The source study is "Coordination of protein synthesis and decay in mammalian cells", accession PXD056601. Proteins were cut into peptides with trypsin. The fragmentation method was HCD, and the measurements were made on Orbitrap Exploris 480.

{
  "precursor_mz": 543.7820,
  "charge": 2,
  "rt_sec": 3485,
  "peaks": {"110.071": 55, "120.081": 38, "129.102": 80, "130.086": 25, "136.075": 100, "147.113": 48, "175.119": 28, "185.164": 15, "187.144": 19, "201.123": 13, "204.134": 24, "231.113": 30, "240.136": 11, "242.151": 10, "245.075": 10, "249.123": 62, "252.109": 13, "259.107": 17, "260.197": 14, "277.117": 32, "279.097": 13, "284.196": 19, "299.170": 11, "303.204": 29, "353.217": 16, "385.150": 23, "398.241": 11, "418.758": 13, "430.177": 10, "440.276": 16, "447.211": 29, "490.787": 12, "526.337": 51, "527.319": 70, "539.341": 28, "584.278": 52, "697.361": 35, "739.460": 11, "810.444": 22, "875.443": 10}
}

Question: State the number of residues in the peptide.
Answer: 9 residues.

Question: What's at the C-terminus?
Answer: Residue: lysine (K).

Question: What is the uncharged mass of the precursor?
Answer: Applying (m/z − 1.00728) × 2 yields 1085.549 Da.

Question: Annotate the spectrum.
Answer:
  147.113 y1
  204.134 y2
  584.278 y5
  697.361 y6
  810.444 y7
  277.117 b2
  129.102 y1-18
  130.086 y1-17
  259.107 b2-18
  249.123 a2
  110.071 imm. H
  120.081 imm. F

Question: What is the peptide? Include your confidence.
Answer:
1. EFLLHNEGK 0.99

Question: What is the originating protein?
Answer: Formin-like protein 2 (Fmnl2, A2APV2), residues 927 to 935.

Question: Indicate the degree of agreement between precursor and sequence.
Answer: The error is -1.0 ppm, given a calculated m/z of 543.7826.

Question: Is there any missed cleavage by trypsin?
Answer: No missed cleavages.